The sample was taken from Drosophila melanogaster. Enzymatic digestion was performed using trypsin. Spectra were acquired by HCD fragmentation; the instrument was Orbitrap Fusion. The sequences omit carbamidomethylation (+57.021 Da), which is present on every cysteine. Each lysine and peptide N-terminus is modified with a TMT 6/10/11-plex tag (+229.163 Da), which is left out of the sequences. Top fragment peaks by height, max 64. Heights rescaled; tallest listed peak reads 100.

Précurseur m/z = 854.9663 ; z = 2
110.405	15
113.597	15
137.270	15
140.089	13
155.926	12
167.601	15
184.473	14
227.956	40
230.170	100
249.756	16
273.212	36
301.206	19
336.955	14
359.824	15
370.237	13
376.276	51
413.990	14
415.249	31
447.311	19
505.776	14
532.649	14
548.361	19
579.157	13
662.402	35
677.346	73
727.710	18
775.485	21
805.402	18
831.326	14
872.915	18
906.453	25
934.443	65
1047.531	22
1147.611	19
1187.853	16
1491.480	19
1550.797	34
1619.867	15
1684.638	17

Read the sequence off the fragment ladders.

The 2+ precursor at m/z 854.9663 corresponds to a neutral mass of 1707.918 Da.

y ions, from the C-terminus, starting at water plus a proton (19.018):
y1 376.276: +357.258 = K(+229.16)
y2 447.311: +71.035 = A
y3 548.361: +101.050 = T
y4 662.402: +114.041 = N
y5 775.485: +113.083 = L/I
y? 1147.611: +372.126 = a gap of unknown composition
Intact peptide (MH+) less the final y ion: 561.31 = a gap of unknown composition

b ions in order from the N-terminus, measured from a proton (1.007):
b1 301.206: +300.199 = A with the terminal +229.16
b2 415.249: +114.043 = N
b4 677.346: +262.097 = possibly D + F, or M + M (order not shown)
b5 805.402: +128.056 = Q
b6 934.443: +129.041 = E
b7 1047.531: +113.088 = L/I

Given the precursor mass, the b ion at 415.249 and the y ion at 1147.611 break bonds that are 147.07 apart: F
Given the precursor mass, the b ion at 677.346 and the y ion at 1147.611 break bonds that are 115.02 apart: D

Matched peptide: ANFDQEINTAK. Calculated mass: 1707.920 Da. These steps cannot tell L from I.

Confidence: very high
Fragment ions: intact tag 230.170, a1+ 273.212, b1+ 301.206, y1+ 376.276, b2+ 415.249, y2+ 447.311, y3+ 548.361, y4+ 662.402, b4+ 677.346, y5+ 775.485, b5+ 805.402, a6+ 906.453, b6+ 934.443, b7+ 1047.531, y8+ 1147.611